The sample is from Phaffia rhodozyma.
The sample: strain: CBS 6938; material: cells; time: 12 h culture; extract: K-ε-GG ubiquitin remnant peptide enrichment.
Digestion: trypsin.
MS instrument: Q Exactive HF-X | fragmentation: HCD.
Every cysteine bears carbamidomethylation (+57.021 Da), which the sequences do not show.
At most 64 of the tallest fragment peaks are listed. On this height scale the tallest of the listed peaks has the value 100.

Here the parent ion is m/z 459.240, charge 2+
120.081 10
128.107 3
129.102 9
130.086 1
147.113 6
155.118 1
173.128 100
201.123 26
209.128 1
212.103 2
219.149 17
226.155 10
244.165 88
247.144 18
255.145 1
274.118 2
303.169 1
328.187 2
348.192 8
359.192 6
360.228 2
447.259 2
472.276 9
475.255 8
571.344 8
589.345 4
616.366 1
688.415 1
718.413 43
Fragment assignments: [(147.113, "y1"), (616.366, "y6"), (129.102, "y1-H2O"), (130.086, "y1-NH3"), (274.118, "a2")]
Best hit: DWLVAEGK [0.90]
Modifications: none | Matched intensity: 5% | Cleavages seen: 2 of 7 | Protein: Phosphoribosylaminoimidazole-succinocarboxamide synthase (A0A0F7SQB5) | Position in protein: 272-279 | Observed mass: 916.465 Da
Further peaks fit a co-eluting peptide: TVFVIDPK, 2+, precursor 459.77. Ions: b2 201.123, y2 244.165, b3 348.192, y3 359.192, b4 447.259, y4 472.276, y5 571.344, y6 718.413